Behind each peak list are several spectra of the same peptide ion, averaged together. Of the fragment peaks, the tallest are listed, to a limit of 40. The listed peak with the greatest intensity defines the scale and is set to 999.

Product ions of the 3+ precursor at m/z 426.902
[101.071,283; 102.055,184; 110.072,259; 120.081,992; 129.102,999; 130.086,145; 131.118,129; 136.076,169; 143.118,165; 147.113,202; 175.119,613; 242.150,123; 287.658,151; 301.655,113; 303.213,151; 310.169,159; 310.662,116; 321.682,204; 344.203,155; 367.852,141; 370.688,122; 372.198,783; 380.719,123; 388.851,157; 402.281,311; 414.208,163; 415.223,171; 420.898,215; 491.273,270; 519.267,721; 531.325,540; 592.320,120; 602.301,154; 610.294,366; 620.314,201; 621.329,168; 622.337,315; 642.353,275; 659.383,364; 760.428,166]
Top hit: RGSAFTQEVKR
Confidence in the match: 0.99
PTMs: none | Molecular formula: C54H91N19O17 | Share of listed intensity explained: 63% | Cleavages seen: 7 of 10 | Protein match: Gamma-glutamylputrescine synthetase PuuA (puuA, P78061) | Species: Escherichia coli
Peak assignments:
120.081 → imm F
372.198 → b4
519.267 → b5
175.119 → y1
531.325 → y4
659.383 → y5
402.281 → y3
101.071 → imm Q
642.353 → y5-NH3
491.273 → a5
420.898 → parent-H2O+++
321.682 → y5-NH3++
620.314 → b6
102.055 → imm E
760.428 → y6
344.203 → a4
602.301 → b6-H2O
303.213 → y2
380.719 → y6++
592.320 → a6
310.662 → b6++
301.655 → b6-H2O++

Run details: Sample source (organism): Escherichia coli. Fragmentation mode: HCD.